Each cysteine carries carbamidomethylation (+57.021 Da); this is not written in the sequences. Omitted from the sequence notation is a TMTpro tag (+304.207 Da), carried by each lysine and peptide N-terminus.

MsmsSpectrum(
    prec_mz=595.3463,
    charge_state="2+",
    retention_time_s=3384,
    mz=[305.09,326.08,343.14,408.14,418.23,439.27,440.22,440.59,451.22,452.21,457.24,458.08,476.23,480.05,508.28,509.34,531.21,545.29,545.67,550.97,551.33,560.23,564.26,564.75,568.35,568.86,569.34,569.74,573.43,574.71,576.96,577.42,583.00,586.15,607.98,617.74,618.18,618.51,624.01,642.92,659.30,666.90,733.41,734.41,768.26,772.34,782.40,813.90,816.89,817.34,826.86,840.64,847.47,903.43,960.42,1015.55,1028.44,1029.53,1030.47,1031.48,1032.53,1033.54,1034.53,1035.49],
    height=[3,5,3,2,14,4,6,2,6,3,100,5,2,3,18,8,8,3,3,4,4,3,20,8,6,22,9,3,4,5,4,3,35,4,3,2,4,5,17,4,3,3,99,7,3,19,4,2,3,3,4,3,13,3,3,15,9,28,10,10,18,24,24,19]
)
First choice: LLSDNPAR [0.99]
Modified residues: only the fixed ones | Formula: C45[13C]7H89N13[15N]2O16 | Error: -0.6 ppm | Matched intensity: 43% | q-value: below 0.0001 | Species: Streptomyces formicae | Neutral mass: 1188.678 Da | Stretches of unproven order: P6-A7
Labelled peaks:
y4: 457.24
b4: 733.41
y7: 772.34
b7: 1015.55
b1: 418.23
b5: 847.47
b2: 531.21
b4 iso1: 734.41
y4-NH3: 440.22
b3: 618.51
y4 iso1: 458.08
y6: 659.30
y3: 343.14

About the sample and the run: The sample originates from Streptomyces formicae. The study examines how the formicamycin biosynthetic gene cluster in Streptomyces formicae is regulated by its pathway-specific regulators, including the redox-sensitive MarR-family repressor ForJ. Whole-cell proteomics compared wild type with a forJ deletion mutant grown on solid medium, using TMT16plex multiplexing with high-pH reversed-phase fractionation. Sample conditions: material: whole-cell biomass; medium: SFM agar; time: 5 days growth. Digestion of the proteins employed trypsin. Tandem mass spectra were obtained on Orbitrap Eclipse by means of CID fragmentation. Low-resolution MS/MS; allow 0.5 m/z on fragment masses.